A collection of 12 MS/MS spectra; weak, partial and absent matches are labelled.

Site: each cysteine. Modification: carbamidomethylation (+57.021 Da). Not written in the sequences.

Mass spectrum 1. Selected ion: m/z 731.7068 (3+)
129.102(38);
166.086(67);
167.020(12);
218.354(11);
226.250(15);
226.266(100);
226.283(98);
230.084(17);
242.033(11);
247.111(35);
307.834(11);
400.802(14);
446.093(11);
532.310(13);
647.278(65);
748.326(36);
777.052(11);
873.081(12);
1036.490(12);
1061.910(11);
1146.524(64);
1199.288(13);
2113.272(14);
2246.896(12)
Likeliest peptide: VM(ox)FEGILLKPAMVTPGADCK (prob. 60%)
Fragment assignments: y6 (647.278) | y11 (1146.524) | y1-18 (129.102) | y7 (748.326) | b2 (247.111)

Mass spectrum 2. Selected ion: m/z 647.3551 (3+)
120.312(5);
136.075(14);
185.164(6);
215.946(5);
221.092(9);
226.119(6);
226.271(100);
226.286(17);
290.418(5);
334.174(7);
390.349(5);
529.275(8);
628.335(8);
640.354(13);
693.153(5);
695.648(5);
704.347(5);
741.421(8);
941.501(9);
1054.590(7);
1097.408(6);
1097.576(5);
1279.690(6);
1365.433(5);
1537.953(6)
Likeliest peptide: YGIVLDPQLEALVGTHSK (prob. 90%)
PTMs: none
Fragment assignments: imm(Y) (136.075) | y12(2+) (640.354) | y9 (941.501) | b2 (221.092) | y5 (529.275) | y7 (741.421) | y6 (628.335) | b3 (334.174) | y10 (1054.590) | y12 (1279.690)

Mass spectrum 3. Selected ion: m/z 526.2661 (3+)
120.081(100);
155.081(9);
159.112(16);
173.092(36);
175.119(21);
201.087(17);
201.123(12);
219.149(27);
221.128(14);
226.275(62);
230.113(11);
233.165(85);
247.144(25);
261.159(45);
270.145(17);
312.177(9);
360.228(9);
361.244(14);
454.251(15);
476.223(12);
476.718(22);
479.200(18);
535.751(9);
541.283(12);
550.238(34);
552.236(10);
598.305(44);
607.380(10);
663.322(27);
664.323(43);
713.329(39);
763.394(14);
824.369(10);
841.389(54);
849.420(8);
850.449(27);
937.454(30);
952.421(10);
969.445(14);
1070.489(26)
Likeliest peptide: LFVFTQQDGSAAHR (prob. 99%)
PTMs: none
Fragment assignments: imm(F) (120.081) | a2 (233.165) | y8 (841.389) | b2 (261.159) | y6 (598.305) | y7 (713.329) | internal-FV-28 (219.149) | y10 (1070.489) | internal-FV (247.144) | y9-17(2+) (476.718) | y1 (175.119) | y4 (454.251) | y9 (969.445) | y5 (541.283) | y9-18(2+) (476.223) | internal-TQ (230.113) | y9-17 (952.421) | y8-17 (824.369) | y2 (312.177) | y10(2+) (535.751) | b3 (360.228)

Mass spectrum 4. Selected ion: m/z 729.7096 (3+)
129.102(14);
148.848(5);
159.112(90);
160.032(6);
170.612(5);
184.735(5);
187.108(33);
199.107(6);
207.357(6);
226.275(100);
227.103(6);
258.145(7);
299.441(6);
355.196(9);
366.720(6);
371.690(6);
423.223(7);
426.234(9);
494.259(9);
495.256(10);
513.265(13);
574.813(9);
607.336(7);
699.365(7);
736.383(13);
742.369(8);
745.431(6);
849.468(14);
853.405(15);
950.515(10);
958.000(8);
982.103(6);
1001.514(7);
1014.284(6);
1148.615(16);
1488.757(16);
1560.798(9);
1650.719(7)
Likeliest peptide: SVSPEKAPDQPTTIEIAFEK (prob. 90%)
PTMs: none
Fragment assignments: a2 (159.112) | b2 (187.108) | y10 (1148.615) | y13 (1488.757) | y7 (849.468) | y1-18 (129.102) | y6 (736.383) | y8 (950.515) | y10(2+) (574.813) | y4 (494.259) | internal-PEK (355.196) | internal-PEKA (426.234) | y2-18 (258.145) | y3 (423.223) | y5 (607.336) | b7 (699.365) | internal-PE (227.103) | internal-PT (199.107)

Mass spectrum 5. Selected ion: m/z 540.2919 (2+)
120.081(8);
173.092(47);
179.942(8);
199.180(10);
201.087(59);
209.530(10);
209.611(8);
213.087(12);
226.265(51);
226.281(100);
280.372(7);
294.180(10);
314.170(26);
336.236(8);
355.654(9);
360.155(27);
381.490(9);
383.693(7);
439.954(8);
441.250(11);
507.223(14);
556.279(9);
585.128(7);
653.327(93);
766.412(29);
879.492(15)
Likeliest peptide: AEILPDFFK (prob. 99%)
PTMs: none
Fragment assignments: y5 (653.327) | b2 (201.087) | a2 (173.092) | y6 (766.412) | internal-PDF (360.155) | b3 (314.170) | y7 (879.492) | internal-PDFF (507.223) | internal-PD (213.087) | y3 (441.250) | y2 (294.180) | y4 (556.279) | imm(F) (120.081)

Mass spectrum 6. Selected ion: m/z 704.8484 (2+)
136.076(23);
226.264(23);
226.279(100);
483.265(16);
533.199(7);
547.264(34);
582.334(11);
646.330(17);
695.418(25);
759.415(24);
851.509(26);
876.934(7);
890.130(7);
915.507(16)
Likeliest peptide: ESGGYGVIVPQM(ox)R (prob. 90%)
PTMs: oxidation on M12
Fragment assignments: y4 (547.264) | y8-64 (851.509) | y6-64 (695.418) | y6 (759.415) | imm(Y) (136.076) | y5 (646.330) | y4-64 (483.265) | y8 (915.507) | y5-64 (582.334) | b6-18 (533.199)

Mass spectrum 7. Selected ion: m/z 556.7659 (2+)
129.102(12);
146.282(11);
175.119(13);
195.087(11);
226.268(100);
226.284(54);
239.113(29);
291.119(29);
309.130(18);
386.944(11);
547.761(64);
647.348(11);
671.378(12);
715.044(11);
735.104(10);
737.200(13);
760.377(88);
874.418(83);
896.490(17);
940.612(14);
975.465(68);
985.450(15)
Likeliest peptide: HTNPCGIASR (prob. 90%)
PTMs: only the fixed ones
Fragment assignments: y7 (760.377) | y8 (874.418) | y9 (975.465) | parent-18(2+) (547.761) | b2 (239.113) | y1 (175.119)

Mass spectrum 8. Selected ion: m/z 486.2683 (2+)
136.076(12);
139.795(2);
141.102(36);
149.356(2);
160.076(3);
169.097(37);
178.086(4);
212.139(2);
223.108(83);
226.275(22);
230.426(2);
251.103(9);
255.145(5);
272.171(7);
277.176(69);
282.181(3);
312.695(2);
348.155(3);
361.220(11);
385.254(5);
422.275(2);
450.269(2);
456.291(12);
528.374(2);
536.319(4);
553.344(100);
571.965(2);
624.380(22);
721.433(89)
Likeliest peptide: SYPAPALPR (prob. 99%)
PTMs: none
Fragment assignments: y5 (553.344) | y7 (721.433) | a2 (223.108) | y5(2+) (277.176) | internal-PA (169.097) | internal-PA-28 (141.102) | y6 (624.380) | imm(Y) (136.076) | y4 (456.291) | y7(2+) (361.220) | b2 (251.103) | y2 (272.171) | y3 (385.254) | y2-17 (255.145) | y5-17 (536.319) | b3 (348.155) | internal-PAL (282.181) | internal-PAPAL (450.269) | y6(2+) (312.695)

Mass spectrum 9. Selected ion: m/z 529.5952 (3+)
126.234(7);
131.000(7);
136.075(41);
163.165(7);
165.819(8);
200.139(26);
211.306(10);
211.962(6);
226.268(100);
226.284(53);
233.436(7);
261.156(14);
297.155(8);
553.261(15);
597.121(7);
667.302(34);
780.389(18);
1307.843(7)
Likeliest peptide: NISVTEYLNYEGGK (prob. 90%)
PTMs: none
Fragment assignments: imm(Y) (136.075) | y6 (667.302) | a2 (200.139) | y7 (780.389) | y5 (553.261) | y3 (261.156) | b3-18 (297.155)

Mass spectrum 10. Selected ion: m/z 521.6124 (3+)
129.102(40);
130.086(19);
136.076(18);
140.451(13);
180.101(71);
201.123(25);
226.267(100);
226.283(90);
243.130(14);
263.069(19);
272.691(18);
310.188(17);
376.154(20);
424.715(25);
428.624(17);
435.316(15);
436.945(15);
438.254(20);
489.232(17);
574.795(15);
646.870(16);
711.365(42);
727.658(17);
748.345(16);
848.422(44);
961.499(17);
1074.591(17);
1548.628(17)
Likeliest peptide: LM(ox)DIIIHSLYSNK (prob. 90%)
PTMs: oxidation on M2
Fragment assignments: y7 (848.422) | y6 (711.365) | y1-18 (129.102) | y7(2+) (424.715) | b3 (376.154) | y1-17 (130.086) | imm(Y) (136.076) | y8 (961.499) | y9 (1074.591) | b4 (489.232)

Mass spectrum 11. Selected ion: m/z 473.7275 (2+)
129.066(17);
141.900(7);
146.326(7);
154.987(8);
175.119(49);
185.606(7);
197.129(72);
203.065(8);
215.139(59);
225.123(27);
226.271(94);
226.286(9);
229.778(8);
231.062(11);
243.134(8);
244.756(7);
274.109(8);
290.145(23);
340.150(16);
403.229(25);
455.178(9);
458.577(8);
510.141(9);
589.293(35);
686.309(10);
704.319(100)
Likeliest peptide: EIDDAIDR (prob. 98%)
PTMs: none
Fragment assignments: y6 (704.319) | a2 (215.139) | y1 (175.119) | y5 (589.293) | b2-18 (225.123) | y3 (403.229) | y2 (290.145) | b3-18 (340.150) | internal-DD (231.062) | y6-18 (686.309) | b4-18 (455.178) | internal-DD-28 (203.065) | b2 (243.134)

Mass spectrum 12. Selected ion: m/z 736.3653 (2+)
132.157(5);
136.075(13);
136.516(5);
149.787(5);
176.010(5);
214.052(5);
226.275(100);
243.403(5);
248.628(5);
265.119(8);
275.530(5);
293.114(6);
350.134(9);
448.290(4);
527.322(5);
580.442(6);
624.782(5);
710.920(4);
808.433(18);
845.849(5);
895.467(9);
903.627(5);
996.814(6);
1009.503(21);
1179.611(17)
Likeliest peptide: YEGLNSPYLYPR (prob. 90%)
PTMs: none
Fragment assignments: y8 (1009.503) | y6 (808.433) | y10 (1179.611) | imm(Y) (136.075) | b3 (350.134) | y7 (895.467) | a2 (265.119) | b2 (293.114)

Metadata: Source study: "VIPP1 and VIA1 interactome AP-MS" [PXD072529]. Species listed for the study: Synechocystis sp. PCC 6803 and Chlamydomonas reinhardtii. Digitonin lysis, anti-VIPP1 (Protein A Dynabeads) or anti-FLAG M2 immunoprecipitation, SDS-PAGE, in-gel reduction, alkylation and trypsin digestion; nano-LC C18 with Orbitrap Exploris 480 FAIMS DDA or Orbitrap Astral DIA. Proteins were digested with trypsin. Fragmentation was done with HCD.